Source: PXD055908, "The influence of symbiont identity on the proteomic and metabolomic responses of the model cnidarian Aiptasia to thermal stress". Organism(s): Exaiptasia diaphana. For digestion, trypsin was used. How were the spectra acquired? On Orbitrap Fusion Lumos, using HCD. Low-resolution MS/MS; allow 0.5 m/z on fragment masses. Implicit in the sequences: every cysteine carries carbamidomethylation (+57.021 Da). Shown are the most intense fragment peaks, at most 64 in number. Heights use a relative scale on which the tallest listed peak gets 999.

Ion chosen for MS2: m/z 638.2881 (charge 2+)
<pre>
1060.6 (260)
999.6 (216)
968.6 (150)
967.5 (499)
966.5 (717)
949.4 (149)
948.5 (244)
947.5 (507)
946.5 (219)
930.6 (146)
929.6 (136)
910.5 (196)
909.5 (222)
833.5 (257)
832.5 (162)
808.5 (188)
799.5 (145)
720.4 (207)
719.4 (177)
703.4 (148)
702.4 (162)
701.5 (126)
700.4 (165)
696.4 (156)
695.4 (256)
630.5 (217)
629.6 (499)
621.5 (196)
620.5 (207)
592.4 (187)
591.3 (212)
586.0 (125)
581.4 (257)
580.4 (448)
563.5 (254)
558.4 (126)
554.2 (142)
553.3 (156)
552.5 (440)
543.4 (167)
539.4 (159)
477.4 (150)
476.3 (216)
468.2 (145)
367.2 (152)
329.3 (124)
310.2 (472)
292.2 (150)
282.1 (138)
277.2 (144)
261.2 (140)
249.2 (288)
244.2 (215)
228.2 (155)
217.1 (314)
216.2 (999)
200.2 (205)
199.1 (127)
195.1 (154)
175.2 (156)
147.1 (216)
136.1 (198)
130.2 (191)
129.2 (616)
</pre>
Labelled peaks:
ion	m/z
y9	966.5
prec-H2O++	629.6
y9 13C	967.5
b3	310.2
y5	580.4
y10++	552.5
y6	695.4
y8	909.5
y4-NH3	476.3
y7	808.5
y1	175.2
b4	367.2
b3-H2O	292.2
b5	468.2
a3	282.1
Candidates: {"DGHGTIDSGNFR": "99%"}
Mods: none
Elemental formula: C52H78N18O20
Calculated mass: 1274.5640 Da
Precursor error: -1.8 ppm
Intensity explained: 31%
Backbone bonds with an ion: 7 of 11
Protein: EF-hand domain-containing protein (A0A913X7K1)
Protein positions: 94-105
Species: Exaiptasia diaphana
Neutral mass: 1274.562 Da
Order not fixed by the main ion series: D1-G2, S8-F11